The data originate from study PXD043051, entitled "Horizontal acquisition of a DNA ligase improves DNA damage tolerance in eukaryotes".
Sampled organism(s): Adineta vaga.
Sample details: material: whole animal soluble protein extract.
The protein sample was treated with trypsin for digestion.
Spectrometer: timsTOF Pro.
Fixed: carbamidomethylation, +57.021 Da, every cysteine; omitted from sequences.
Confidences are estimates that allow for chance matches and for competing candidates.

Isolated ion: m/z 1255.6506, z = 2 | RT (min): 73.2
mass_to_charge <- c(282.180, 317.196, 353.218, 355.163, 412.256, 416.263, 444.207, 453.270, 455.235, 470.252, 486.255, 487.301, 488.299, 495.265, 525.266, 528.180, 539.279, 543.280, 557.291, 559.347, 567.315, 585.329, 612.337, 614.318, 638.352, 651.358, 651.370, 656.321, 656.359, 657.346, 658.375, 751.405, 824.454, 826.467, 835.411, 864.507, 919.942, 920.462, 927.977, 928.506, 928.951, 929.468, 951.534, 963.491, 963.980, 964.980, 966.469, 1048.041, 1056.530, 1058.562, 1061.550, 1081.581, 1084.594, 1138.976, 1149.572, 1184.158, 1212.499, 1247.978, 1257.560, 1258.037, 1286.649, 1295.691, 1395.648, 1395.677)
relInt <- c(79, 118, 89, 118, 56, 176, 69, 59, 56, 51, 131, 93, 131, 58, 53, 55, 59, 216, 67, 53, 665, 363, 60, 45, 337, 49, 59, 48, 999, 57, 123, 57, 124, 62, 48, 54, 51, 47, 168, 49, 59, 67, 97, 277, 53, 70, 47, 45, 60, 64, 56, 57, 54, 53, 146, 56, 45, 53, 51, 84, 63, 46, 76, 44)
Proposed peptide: IVDASVAPASFSANTQSLTYAVAAR (confidence 99%)
Precursor error: +2.1 ppm; Explained intensity: 58%; Stretches of unproven order: I1-V2, D3-A4, P8-A9, S10-F11, S12-Q16, T19-Y20, A23-R25
Annotated peaks:
  317.196 y3
  416.263 y4
  486.255 b5
  487.301 y5
  567.315 b6-H2O
  585.329 b6
  638.352 b7-H2O
  656.359 b7
  751.405 y7
  824.454 b9
  835.411 y16-NH3++
  864.507 y8
  927.977 y18++
  951.534 y9
  963.491 y19++
  1048.041 y21-NH3++
  1056.530 y21++
  1058.562 b11
  1149.572 y23++